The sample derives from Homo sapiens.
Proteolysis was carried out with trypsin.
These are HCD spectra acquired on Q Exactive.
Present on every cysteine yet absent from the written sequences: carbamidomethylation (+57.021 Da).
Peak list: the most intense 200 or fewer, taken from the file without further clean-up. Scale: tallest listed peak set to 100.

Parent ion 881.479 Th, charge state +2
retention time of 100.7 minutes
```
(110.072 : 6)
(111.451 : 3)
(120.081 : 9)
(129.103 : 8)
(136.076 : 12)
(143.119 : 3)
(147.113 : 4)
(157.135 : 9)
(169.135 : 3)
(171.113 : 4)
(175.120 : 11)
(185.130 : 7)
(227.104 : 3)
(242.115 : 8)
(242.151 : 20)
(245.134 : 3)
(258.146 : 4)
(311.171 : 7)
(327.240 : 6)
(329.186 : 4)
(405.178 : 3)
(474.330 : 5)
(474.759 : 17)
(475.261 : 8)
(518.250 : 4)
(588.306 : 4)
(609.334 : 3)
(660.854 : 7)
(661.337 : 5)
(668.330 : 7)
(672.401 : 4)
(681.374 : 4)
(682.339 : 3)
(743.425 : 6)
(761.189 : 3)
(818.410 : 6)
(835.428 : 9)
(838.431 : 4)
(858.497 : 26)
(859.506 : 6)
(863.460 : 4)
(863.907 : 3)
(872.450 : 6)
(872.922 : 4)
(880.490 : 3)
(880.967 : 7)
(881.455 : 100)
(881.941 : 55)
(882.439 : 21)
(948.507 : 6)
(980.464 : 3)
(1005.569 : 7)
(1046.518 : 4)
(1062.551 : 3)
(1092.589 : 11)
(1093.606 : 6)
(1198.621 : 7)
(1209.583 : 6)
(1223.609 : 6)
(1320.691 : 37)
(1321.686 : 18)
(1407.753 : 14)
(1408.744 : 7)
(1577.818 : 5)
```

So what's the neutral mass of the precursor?
Using (m/z − 1.00728) × 2, the mass is 1760.943 Da.

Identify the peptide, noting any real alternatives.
{"AIGLSPMSFPTADLTLK": 0.95}

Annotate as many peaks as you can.
120.081: immonium F, 129.103: y1-H2O+, 147.113: y1+, 157.135: a2+, 185.130: b2+, 242.151: b3+, 258.146: int. GLS, 474.330: y4+, 660.854: y12++, 743.425: y7-H2O+, 858.497: y8+, 859.506: y8+ isotope, 1005.569: y9+, 1092.589: y10+, 1320.691: y12+, 1321.686: y12+ isotope, 1577.818: y15+

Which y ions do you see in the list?
y1, y4, y8, y9, y10, y12 and y15.